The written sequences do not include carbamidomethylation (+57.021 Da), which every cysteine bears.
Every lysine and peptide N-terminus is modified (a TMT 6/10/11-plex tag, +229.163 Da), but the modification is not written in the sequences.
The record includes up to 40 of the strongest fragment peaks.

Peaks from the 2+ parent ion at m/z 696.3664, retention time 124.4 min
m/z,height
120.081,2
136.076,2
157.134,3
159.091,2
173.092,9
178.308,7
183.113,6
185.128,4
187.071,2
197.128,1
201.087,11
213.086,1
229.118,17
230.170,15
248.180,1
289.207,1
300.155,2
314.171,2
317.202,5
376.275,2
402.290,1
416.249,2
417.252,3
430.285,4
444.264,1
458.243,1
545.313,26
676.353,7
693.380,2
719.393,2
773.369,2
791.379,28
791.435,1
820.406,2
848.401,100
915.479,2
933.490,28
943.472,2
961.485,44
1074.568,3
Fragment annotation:
int(IA-CO) 157.134
int(AE-CO) 173.092
int(IA) 185.128
int(AE) 201.087
y2-H2O 229.118
whole tag 230.170
a1 289.207
y3-H2O 300.155
int(IAE) 314.171
b1 317.202
a2 402.290
b2 430.285
b3 545.313
b4 676.353
b5-H2O 773.369
b5 791.379
a6 820.406
b6 848.401
a7 933.490
b7-H2O 943.472
b7 961.485
b8 1074.568
Hits: {"SLDMDGIIAEV": 0.99}
Mods: only the fixed ones
Theoretical neutral mass: 1390.7217 Da
Precursor error: -2.5 ppm
Explained intensity: 88%
Cleavages seen: 8 of 10
Protein match: Keratin, type II cytoskeletal 8 (Krt8, P11679)
Neutral mass: 1390.718 Da
Cleavage: one end was not made by the enzyme

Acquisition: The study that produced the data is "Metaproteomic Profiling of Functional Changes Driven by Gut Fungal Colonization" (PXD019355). Organism(s): Mus musculus. Sample details: material: jejunal tissue. Protein digestion was performed with trypsin. Run on Orbitrap Fusion Lumos, fragmented with HCD.